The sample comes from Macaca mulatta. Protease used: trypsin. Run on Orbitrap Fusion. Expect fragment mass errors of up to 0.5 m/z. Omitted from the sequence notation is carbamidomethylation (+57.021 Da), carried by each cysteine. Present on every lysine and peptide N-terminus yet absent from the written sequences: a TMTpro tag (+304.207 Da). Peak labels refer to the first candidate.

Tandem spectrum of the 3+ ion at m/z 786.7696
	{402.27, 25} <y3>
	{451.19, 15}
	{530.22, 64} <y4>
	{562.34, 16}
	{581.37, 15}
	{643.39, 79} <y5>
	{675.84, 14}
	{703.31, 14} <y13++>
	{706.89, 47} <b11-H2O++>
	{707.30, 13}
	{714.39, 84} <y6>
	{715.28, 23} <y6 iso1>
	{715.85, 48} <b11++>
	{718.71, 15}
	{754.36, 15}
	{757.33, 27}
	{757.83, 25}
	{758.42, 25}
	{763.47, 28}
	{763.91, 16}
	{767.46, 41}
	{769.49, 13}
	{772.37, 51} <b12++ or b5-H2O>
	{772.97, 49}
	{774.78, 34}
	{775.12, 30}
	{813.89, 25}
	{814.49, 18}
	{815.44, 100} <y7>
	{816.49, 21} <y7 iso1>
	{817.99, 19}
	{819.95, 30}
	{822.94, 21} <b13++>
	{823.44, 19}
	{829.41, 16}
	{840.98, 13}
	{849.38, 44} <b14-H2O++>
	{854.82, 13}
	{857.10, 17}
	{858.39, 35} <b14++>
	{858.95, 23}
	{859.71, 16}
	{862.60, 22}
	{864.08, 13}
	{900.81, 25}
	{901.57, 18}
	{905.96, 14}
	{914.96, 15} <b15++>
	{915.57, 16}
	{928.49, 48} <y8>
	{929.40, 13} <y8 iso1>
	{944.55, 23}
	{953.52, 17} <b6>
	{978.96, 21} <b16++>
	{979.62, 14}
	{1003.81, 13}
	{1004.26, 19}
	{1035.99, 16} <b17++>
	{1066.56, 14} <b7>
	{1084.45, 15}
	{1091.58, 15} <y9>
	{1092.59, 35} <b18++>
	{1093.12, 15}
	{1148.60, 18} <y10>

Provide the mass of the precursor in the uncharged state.
The calculation (m/z − 1.00728) × 3 returns 2357.287 Da.

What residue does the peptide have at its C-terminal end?
R, that is, arginine.

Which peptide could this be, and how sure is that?
IDSGLYLGSGYLTAIQNLR
Probability: 0.99

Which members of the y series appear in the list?
y3, y4, y5, y6, y7, y8, y9, y10 and y13.

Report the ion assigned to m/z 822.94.
The ion b13++ gives the peak at m/z 822.94; it corresponds to the first 13 residues (IDSGLYLGSGYLT), charge 2+.

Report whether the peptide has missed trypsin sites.
None present.